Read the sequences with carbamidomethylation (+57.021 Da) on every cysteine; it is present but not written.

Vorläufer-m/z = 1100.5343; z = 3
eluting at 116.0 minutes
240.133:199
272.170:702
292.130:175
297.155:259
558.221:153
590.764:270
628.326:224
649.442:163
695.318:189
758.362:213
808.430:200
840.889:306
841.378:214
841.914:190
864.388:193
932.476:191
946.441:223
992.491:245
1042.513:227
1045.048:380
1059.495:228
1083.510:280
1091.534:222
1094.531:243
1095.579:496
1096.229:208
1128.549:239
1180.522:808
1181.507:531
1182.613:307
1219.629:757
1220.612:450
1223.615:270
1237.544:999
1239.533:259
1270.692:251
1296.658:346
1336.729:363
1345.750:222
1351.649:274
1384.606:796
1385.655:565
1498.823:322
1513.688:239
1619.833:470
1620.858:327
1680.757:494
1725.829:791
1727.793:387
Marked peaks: 272.170 (y2+), 1180.522 (y10+), 590.764 (y10++), 1237.544 (y11+), 1384.606 (y12+), 1680.757 (y15+), 840.889 (y15++), 1385.655 (y25++), 758.362 (b7+), 1059.495 (b10+), 1094.531 (precursor-H2O+++), 297.155 (internal-PAQ)
Peptide: ASKENDIAVMSIFVNPAQFGPGEDFEAYPR 0.90
Chemical formula: C148H219N37O47S
Calculated monoisotopic mass: 3298.5605 Da
Precursor mass error: +6.2 ppm
Explained intensity: 34%
Protein: Pantothenate synthetase (panC, A0ABM5LXR5)
Residues the ladder does not order: A1-N5, D6-I7, A8-M10, S11-N15, P16-Q18, P21-Y28, P29-R30

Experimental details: The material is from Bacillus atrophaeus ATCC 9372. The sample: strain: ATCC 9372; material: spores; extract: SDS-PAGE single band, trypsin digest. Proteins were proteolysed with trypsin. Data were collected on Q Exactive HF.